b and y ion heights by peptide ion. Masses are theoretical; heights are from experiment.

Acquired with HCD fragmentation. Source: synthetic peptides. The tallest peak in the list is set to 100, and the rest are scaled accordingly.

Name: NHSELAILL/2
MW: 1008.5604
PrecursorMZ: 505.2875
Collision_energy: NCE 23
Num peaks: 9
132.102 11 y1
245.186 33 y2
326.656 4 b6(2+)
383.198 12 b7(2+)
439.740 8 b8(2+)
581.268 3 b5
652.305 40 b6
765.389 100 b7
878.473 20 b8

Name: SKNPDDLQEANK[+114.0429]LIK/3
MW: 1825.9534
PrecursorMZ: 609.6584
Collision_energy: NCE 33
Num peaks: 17
147.113 64 y1
214.119 12 b4(2+)
216.134 61 b2
260.197 36 y2
329.146 19 b6(2+)
330.177 39 b3
373.281 13 y3
542.257 11 b5
615.419 27 y4
657.284 76 b6
729.462 55 y5
749.399 35 y12(2+)
770.368 42 b7
800.499 76 y6
898.427 16 b8
929.541 100 y7
1057.600 33 y8

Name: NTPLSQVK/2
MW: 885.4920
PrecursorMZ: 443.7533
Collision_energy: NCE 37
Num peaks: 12
147.113 27 y1
216.098 78 b2
246.181 36 y2
313.151 2 b3
336.208 40 y6(2+)
374.240 10 y3
426.235 64 b4
461.272 100 y4
513.267 2 b5
574.356 76 y5
671.409 89 y6
772.456 1 y7

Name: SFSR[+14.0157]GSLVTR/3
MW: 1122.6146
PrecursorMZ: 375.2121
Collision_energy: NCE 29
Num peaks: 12
175.119 13 y1
235.108 3 b2
276.167 10 y2
375.235 21 y3
401.748 2 y7(2+)
445.264 100 y8(2+)
488.319 5 y4
518.799 27 y9(2+)
575.351 5 y5
632.373 10 y6
636.310 3 b6
749.394 2 b7

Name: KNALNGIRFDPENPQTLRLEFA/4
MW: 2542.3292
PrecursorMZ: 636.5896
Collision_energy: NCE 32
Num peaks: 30
237.123 50 y2
243.145 5 b2
314.182 5 b3
366.166 2 y3
427.266 5 b4
434.262 3 b8(2+)
507.796 2 b9(2+)
522.939 6 b14(3+)
537.801 56 y9(2+)
541.309 2 b5
565.309 100 b10(2+)
598.331 1 b6
599.308 2 b16(3+)
613.836 13 b11(2+)
635.351 11 y5
678.357 59 b12(2+)
689.036 9 b18(3+)
726.731 3 b19(3+)
735.378 86 b13(2+)
748.435 20 y6
769.745 37 b20(3+)
783.905 2 b14(2+)
818.768 4 b21(3+)
847.934 2 b15(2+)
849.483 58 y7
977.541 11 y8
1033.051 3 b18(2+)
1074.594 10 y9
1129.611 10 b10
1154.114 2 b20(2+)

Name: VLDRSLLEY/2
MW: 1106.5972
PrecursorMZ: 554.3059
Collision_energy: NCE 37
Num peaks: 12
182.081 100 y1
213.160 7 b2
311.124 2 y2
328.187 2 b3
484.288 11 b4
571.320 17 b5
684.404 48 b6
780.425 4 y6
797.488 39 b7
895.452 16 y7
926.531 27 b8
1008.536 9 y8

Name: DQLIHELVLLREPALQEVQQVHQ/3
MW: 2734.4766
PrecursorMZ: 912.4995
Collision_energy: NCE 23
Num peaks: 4
147.076 100 y1
284.135 50 y2
357.177 50 b3
1133.619 100 y19(2+)

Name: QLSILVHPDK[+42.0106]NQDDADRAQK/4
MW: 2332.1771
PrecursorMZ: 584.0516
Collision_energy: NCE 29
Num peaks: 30
147.113 10 y1
242.150 8 b2
251.658 5 y4(2+)
329.182 1 b3
344.690 8 y6(2+)
346.208 1 y3
402.204 9 y7(2+)
459.717 2 y8(2+)
502.310 1 y4
514.910 18 y13(3+)
560.596 41 y14(3+)
580.768 2 y10(2+)
593.619 15 y15(3+)
617.337 5 y5
631.313 69 y16(3+)
663.333 2 b17(3+)
665.821 8 y11(2+)
669.008 11 y17(3+)
688.374 8 y6
698.019 48 y18(3+)
723.334 7 y12(2+)
729.698 4 b19(3+)
735.713 3 y19(3+)
771.861 100 y13(2+)
803.401 11 y7
840.390 27 y14(2+)
889.924 10 y15(2+)
918.428 9 y8
946.466 10 y16(2+)
1046.525 2 y18(2+)

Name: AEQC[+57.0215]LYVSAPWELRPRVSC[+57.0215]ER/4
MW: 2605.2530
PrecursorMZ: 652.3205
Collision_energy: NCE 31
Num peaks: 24
175.119 18 y1
201.087 20 b2
329.146 11 b3
452.227 4 y7(2+)
489.176 6 b4
528.940 10 y12(3+)
552.619 9 y13(3+)
581.630 49 y14(3+)
586.819 7 y9(2+)
602.260 3 b5
614.653 64 y15(3+)
651.341 2 y10(2+)
669.007 100 y16(3+)
706.702 48 y17(3+)
744.380 1 y11(2+)
760.046 57 y18(3+)
792.907 17 y12(2+)
802.732 26 y19(3+)
828.425 5 y13(2+)
845.746 2 y20(3+)
871.941 29 y14(2+)
921.476 16 y15(2+)
1003.007 12 y16(2+)
1059.548 3 y8